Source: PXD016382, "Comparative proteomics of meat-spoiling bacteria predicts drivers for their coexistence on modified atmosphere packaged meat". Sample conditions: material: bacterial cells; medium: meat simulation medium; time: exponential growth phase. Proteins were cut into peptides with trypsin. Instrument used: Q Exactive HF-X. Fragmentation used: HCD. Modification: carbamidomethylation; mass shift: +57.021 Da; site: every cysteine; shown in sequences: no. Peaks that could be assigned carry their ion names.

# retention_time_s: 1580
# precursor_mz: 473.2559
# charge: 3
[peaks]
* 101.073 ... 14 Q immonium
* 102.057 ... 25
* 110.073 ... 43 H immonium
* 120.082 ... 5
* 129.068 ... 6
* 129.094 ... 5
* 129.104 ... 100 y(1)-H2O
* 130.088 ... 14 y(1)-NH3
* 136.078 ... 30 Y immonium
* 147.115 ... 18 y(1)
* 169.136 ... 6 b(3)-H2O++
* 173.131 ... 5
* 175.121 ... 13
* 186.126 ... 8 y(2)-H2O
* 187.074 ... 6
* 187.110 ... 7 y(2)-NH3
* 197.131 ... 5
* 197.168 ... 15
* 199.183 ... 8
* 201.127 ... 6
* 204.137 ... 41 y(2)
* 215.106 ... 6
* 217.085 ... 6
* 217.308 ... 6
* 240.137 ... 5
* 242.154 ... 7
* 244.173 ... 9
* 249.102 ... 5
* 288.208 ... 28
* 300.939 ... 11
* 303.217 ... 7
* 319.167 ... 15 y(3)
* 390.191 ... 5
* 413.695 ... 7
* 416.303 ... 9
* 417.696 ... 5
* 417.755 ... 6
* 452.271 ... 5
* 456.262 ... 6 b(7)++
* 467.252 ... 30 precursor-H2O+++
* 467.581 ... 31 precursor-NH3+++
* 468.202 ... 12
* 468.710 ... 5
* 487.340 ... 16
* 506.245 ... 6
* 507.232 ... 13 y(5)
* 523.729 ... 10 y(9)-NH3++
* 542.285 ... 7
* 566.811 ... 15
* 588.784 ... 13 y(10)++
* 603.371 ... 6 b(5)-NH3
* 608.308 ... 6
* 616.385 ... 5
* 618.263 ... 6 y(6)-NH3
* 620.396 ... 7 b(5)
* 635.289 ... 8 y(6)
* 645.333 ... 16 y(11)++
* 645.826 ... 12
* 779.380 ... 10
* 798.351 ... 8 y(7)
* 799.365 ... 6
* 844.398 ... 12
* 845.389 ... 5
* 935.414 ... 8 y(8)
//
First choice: KIIQHYQGMDGK
Reliability: fairly high
Modified residues: none; Elemental formula: C62H100N18O18S; Calculated monoisotopic mass: 1416.7184 Da; Error: +19.4 ppm; Matched intensity: 57%; Protein: Glutamine--fructose-6-phosphate aminotransferase [isomerizing] (glmS, A0AAW9JYT9); Residues the ladder does not order: I3-Q4, G8-M9